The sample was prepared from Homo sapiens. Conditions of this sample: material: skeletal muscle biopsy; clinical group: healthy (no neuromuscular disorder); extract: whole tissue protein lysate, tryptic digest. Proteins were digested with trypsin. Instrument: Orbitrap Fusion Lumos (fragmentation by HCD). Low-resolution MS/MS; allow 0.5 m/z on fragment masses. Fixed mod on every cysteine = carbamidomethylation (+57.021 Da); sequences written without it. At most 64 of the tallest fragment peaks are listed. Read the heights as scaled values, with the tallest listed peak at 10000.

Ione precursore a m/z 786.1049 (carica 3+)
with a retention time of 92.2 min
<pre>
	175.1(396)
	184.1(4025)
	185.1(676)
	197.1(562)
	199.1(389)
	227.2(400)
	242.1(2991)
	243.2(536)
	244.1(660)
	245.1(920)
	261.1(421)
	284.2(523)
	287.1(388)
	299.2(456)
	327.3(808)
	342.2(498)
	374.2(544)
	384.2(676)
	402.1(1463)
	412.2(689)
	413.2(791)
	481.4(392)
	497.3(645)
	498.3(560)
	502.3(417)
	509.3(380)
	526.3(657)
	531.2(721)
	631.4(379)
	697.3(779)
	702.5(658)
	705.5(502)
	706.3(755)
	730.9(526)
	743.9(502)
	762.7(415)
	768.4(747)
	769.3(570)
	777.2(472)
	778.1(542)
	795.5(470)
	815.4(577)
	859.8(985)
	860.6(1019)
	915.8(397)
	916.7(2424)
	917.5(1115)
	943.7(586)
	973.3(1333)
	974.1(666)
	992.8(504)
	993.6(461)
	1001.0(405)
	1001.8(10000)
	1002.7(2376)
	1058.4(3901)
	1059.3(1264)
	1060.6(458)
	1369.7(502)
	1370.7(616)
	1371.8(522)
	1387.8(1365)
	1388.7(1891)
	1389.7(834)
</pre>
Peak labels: 175.1 -> y1 +R, 502.3 -> y4 +LIT, 631.4 -> y5 +Q[Deamidated], 702.5 -> y6 +A, 815.4 -> y7 +L, 943.7 -> y8 +K, 730.9 -> y12^2, 795.5 -> y13^2 +E, 859.8 -> y14^2 +E, 916.7 -> y15^2 +L, 973.3 -> y16^2 +L, 1001.8 -> y17^2 +G, 242.1 -> b3 +AGL, 412.2 -> b5 +LG, 327.3 -> a4, 1058.4 -> y18^2 or y9
Candidate sequences:
1. AGLLGLLEEMRDDKLAQ[Deamidated]LITR	0.98
Error: +4.1 ppm
Source protein: Myosin-2 (MYH2, Q9UKX2)
Protein positions: 773-793
Taxon: Homo sapiens
Order not shown by the fragments: A1-L3, M10-D13, L18-T20